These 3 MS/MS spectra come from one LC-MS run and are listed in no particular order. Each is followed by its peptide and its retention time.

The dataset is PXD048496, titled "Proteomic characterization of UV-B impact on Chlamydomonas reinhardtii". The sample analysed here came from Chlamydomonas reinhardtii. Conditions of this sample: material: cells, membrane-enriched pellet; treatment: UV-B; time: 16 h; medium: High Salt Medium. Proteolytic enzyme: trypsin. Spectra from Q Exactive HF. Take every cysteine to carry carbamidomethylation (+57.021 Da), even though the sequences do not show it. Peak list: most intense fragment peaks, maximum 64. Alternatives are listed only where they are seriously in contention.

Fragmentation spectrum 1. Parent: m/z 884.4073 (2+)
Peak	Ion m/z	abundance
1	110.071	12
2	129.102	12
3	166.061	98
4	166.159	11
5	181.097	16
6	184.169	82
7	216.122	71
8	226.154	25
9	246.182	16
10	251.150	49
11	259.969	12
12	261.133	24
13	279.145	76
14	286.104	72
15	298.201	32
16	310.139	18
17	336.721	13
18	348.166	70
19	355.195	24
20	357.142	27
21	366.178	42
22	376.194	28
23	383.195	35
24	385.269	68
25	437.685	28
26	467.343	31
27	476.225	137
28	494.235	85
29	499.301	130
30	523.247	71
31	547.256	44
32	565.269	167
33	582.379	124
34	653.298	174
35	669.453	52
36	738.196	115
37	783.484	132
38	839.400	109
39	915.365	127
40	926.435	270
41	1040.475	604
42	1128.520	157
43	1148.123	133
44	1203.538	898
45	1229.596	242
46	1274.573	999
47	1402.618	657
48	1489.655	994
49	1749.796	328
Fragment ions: 376.194 [y3 +NSR], 653.298 [y6 +GGY], 839.400 [y8 +SV], 926.435 [y9 +S], 1040.475 [y10 +N], 1203.538 [y11 +Y], 1274.573 [y12 +A], 1489.655 [y14 +SQ], 166.061 [b1 +[+27.9949]-H], 279.145 [b2 +L], 366.178 [b3 +S], 494.235 [b4 +Q], 565.269 [b5 +A], 261.133 [b2-H2O], 348.166 [b3-H2O], 476.225 [b4-H2O], 547.256 [b5-H2O], 251.150 [a2], 110.071 [Imm-H]
Best candidate: [+27.9949]-HLSQAYNSSVGGYNSR
Probability: 0.90
Recorded at 17.6 min

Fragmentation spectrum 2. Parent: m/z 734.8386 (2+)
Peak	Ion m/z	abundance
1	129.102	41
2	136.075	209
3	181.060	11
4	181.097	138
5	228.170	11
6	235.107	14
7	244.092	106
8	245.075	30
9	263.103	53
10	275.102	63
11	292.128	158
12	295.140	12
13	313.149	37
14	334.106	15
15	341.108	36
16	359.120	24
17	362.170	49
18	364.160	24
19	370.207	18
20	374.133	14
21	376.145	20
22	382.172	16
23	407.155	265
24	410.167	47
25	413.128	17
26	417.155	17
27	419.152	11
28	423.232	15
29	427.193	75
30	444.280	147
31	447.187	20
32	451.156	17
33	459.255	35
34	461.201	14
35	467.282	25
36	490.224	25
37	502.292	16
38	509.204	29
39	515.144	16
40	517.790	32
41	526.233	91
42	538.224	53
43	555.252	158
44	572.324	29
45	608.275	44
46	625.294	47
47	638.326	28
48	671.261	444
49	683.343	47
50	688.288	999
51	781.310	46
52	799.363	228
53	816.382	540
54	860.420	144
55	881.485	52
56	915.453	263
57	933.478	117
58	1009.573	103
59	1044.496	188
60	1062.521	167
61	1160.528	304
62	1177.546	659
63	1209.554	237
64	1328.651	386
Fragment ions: 376.145 [y3 +NQD], 447.187 [y4 +A], 688.288 [y7 +PGS], 816.382 [y8 +K], 915.453 [y9 +V], 1062.521 [y10 +F], 1177.546 [y11 +D], 292.128 [b2 +YQ], 407.155 [b3 +D], 244.092 [y2-H2O], 245.075 [y2-NH3], 359.120 [y3-NH3], 671.261 [y7-NH3], 799.363 [y8-NH3], 1160.528 [y11-NH3], 275.102 [b2-NH3], 860.420 [b7-H2O], 228.170 [int VK], 235.107 [int DF-CO], 263.103 [int DF], 313.149 [int PGSA], 362.170 [int DFV], 370.207 [int KPGS], 427.193 [int PGSAN], 555.252 [int PGSANQ], 136.075 [Imm-Y]
Best candidate: YQDFVKPGSANQD
Probability: 0.99
Recorded at 14.9 min

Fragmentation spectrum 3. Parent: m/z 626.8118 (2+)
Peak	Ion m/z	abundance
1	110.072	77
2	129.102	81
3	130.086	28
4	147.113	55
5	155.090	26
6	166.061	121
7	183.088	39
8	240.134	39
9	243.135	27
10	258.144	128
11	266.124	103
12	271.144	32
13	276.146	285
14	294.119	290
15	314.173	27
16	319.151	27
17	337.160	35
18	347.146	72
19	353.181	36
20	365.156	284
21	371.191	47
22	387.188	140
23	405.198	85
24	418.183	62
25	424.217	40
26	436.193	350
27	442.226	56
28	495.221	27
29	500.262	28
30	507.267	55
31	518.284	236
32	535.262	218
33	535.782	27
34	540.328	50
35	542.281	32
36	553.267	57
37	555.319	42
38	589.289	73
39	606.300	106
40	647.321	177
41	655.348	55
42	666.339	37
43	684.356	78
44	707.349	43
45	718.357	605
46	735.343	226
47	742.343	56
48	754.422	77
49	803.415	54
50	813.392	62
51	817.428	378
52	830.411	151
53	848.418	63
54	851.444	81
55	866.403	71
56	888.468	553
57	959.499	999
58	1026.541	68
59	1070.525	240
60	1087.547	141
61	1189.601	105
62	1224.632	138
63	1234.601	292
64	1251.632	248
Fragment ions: 147.113 [y1 +K], 405.198 [y3 +EE], 518.284 [y4 +L], 647.321 [y5 +E], 718.357 [y6 +A], 817.428 [y7 +V], 888.468 [y8 +A], 959.499 [y9 +A], 166.061 [b1 +[+27.9949]-H], 294.119 [b2 +Q], 365.156 [b3 +A], 436.193 [b4 +A], 535.262 [b5 +V], 606.300 [b6 +A], 735.343 [b7 +E], 848.418 [b8 +L], 129.102 [y1-H2O], 130.086 [y1-NH3], 258.144 [y2-H2O], 387.188 [y3-H2O], 1070.525 [y10-NH3], 347.146 [b3-H2O], 418.183 [b4-H2O], 830.411 [b8-H2O], 266.124 [a2], 337.160 [a3], 507.267 [a5], 707.349 [a7], 243.135 [int EL], 314.173 [int AEL], 371.191 [int AVAE], 110.072 [Imm-H]
Best candidate: [+27.9949]-HQAAVAELEEK
Probability: 0.90
Recorded at 16.0 min